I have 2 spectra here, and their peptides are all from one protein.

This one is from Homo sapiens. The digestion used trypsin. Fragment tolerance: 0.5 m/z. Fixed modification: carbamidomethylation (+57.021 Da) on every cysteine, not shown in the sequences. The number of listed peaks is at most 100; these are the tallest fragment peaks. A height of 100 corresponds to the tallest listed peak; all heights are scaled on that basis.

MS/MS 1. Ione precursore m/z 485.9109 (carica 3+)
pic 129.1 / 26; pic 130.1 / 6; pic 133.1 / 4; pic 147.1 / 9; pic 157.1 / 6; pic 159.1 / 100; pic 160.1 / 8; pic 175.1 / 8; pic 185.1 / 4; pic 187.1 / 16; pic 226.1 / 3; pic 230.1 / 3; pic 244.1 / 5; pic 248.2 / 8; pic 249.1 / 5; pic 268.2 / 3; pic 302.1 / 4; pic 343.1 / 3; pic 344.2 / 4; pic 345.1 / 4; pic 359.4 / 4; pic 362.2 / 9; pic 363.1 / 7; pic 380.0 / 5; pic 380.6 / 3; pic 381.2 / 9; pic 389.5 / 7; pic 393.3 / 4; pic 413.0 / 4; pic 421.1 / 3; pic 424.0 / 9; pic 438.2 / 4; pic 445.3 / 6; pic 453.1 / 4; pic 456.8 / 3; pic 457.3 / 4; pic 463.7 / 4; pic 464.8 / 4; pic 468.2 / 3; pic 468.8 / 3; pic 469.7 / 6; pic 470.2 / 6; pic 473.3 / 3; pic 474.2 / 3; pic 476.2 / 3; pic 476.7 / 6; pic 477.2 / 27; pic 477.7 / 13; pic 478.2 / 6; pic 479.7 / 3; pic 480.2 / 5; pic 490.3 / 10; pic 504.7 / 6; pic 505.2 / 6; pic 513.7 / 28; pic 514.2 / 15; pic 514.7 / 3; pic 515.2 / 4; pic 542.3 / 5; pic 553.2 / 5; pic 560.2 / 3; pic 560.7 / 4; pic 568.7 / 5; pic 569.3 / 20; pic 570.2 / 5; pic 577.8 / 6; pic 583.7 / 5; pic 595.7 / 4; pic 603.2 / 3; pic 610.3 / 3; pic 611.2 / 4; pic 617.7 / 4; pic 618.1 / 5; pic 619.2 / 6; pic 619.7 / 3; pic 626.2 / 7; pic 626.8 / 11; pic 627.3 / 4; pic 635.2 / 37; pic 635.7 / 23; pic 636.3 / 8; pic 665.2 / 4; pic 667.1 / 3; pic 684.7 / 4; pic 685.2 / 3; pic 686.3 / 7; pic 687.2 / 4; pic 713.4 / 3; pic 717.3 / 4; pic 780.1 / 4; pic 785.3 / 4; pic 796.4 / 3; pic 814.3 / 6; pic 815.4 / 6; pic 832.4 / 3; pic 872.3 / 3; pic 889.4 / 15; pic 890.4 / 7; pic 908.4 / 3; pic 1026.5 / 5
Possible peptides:
  SVDQHGDNLKNTK: 99%
Assigned peaks: 159.1 (a2), 635.2 (y11++), 513.7 (y9++), 129.1 (y1-H2O), 187.1 (b2), 889.4 (y8), 626.8 (y11-NH3++ or y11-H2O++), 490.3 (y4), 362.2 (y3), 424.0 (y11+++), 147.1 (y1), 248.2 (y2), 890.4 (y8 isotope), 445.3 (y8++), 1026.5 (y9), 302.1 (b3), 344.2 (y3-H2O), 717.3 (y6), 832.4 (y7), 230.1 (y2-H2O)

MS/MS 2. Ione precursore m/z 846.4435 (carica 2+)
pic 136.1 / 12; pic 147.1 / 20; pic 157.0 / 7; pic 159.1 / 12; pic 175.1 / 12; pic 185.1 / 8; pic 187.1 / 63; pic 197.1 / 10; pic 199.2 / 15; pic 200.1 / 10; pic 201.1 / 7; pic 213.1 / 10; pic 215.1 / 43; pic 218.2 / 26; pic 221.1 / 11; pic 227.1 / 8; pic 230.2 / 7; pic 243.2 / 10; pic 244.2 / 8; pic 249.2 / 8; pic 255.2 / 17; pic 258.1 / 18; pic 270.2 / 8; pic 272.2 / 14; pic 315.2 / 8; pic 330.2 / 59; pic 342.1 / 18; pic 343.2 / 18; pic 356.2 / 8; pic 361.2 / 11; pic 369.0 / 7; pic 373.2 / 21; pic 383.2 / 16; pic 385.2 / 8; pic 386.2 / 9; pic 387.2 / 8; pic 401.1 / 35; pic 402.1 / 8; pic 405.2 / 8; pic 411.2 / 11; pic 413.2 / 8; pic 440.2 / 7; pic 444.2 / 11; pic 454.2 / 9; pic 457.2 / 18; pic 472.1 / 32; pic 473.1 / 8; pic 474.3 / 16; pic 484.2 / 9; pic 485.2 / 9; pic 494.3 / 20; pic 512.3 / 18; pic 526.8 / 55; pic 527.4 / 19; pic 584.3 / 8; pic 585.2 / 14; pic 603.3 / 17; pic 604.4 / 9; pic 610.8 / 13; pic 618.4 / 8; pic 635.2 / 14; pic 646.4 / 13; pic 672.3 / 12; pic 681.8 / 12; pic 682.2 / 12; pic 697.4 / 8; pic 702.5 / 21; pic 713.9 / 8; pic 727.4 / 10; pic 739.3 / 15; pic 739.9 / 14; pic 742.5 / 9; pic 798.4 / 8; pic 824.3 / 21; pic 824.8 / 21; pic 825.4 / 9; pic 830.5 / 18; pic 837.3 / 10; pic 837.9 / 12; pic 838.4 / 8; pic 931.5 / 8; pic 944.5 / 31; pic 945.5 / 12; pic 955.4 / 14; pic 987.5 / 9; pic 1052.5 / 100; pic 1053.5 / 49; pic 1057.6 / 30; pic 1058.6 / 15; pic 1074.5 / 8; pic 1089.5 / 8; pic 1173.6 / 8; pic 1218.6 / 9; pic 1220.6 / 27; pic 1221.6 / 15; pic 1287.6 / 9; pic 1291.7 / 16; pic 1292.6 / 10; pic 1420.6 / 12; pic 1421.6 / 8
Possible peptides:
  DVDAAYLNKVELE[Methyl]AK: 90%
Assigned peaks: 187.1 (a2), 330.2 (b3), 215.1 (b2), 401.1 (b4), 472.1 (b5), 944.5 (y8), 1057.6 (y9), 1220.6 (y10), 218.2 (y2), 373.2 (a4), 702.5 (y6), 147.1 (y1), 343.2 (y3-H2O), 830.5 (y7), 603.3 (y5), 474.3 (y4), 1291.7 (y11), 383.2 (b4-H2O), 1221.6 (y10 isotope), 1058.6 (y9 isotope), 635.2 (b6), 610.8 (y10++), 646.4 (y11++), 945.5 (y8 isotope), 136.1 (imm Y), 444.2 (a5), 361.2 (y3), 837.3 (precursor-H2O++), 197.1 (b2-H2O), 1292.6 (y11 isotope), 454.2 (b5-H2O), 1218.6 (b11), 1089.5 (b10), 473.1 (b5 isotope), 402.1 (b4 isotope)

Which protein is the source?
Keratin, type II cytoskeletal 4 (KRT4, P19013).

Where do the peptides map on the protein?
DVDAAYLNKVELEAK (247-261), SVDQHGDNLKNTK (340-352).

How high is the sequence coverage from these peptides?
The coverage comes to 28 of 520 residues, or 5%.